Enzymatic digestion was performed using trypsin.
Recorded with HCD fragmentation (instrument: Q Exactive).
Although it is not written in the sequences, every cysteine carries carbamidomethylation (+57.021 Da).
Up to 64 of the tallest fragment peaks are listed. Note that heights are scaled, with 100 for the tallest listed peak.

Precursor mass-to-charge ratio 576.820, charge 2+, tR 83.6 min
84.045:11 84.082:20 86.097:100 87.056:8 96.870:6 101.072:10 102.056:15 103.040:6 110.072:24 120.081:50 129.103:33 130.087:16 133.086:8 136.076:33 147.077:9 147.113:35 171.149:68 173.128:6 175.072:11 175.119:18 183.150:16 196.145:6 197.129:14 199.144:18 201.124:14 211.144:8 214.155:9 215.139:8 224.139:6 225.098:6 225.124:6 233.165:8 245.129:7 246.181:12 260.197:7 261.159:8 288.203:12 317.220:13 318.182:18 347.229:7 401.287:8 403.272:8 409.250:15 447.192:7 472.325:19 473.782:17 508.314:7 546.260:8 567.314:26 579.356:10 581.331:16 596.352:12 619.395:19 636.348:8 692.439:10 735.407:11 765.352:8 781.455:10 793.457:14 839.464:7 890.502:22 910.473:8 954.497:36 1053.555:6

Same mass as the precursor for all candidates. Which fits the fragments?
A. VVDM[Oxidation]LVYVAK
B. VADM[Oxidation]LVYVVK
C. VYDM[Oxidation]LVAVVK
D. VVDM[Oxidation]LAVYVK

D
Count of matched b and y ions: 8 for A, 5 for B, 4 for C and 10 for D.

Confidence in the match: 0.99
Interpreted peaks: {"84.082": "imm K-NH3", "86.097": "imm L/I", "129.103": "y1-H2O", "130.087": "y1-NH3", "136.076": "imm Y", "147.113": "y1", "171.149": "a2", "199.144": "b2", "246.181": "y2", "409.250": "y3", "447.192": "int DM[Oxidation]LA", "508.314": "y4", "579.356": "y5", "581.331": "b6-CH4SO", "692.439": "y6", "839.464": "y7", "890.502": "y8-CH4SO", "954.497": "y8", "1053.555": "y9"}